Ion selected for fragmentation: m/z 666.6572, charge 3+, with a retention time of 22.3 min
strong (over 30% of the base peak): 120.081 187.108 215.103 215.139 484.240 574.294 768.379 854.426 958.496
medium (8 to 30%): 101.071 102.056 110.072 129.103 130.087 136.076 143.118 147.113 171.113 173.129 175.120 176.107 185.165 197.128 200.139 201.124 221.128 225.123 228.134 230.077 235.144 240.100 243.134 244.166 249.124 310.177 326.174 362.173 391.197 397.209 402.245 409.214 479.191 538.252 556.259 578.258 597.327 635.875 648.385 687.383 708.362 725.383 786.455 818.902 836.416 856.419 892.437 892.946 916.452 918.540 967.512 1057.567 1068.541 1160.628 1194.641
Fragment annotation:
102.056	imm E
110.072	imm H
120.081	imm F
175.120	y1
187.108	a2
215.103	b2
362.173	b3
402.245	y3
479.191	internal PEDH
574.294	y5
578.258	internal PEDHV
687.383	y6
768.379	y14^2+
786.455	y7
818.902	y15^2+
892.437	y16^2+
892.946	y16^2+ isotope
958.496	y9
1057.567	y10
1194.641	y11
Candidates, best first:
1) DVFTPEDHVGDVIGDLNR, 0.99
Theoretical neutral mass: 1996.9490 Da
Mass error: +0.4 ppm
Share of listed intensity explained: 43%
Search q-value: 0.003
Protein: Elongation factor G 2 (fusA2, Q9KPM5)
Taxon: Vibrio cholerae
Precursor neutral mass: 1996.950 Da
Order taken from the database: D1-V2, P5-D7, G10-D11, G14-D15, L16-N17
Likely also present: ELTTEIDNNIEQISSYK/3 at m/z 666.33, with y1 147.113, b2 243.134, y2 310.177, y3 397.209, y4 484.240, y5 597.327, y6 725.383, y7 854.426, y8 967.512

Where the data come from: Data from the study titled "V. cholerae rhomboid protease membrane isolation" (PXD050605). Taxonomy: Vibrio cholerae O1 biovar El Tor str. N16961. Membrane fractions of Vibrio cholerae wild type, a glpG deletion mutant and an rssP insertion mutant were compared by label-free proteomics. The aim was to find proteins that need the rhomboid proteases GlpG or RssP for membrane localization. Sample details: strain: N16961; material: membrane fraction; fraction: gel band 10. The protein sample was treated with trypsin for digestion. Data acquired on Orbitrap Fusion Lumos.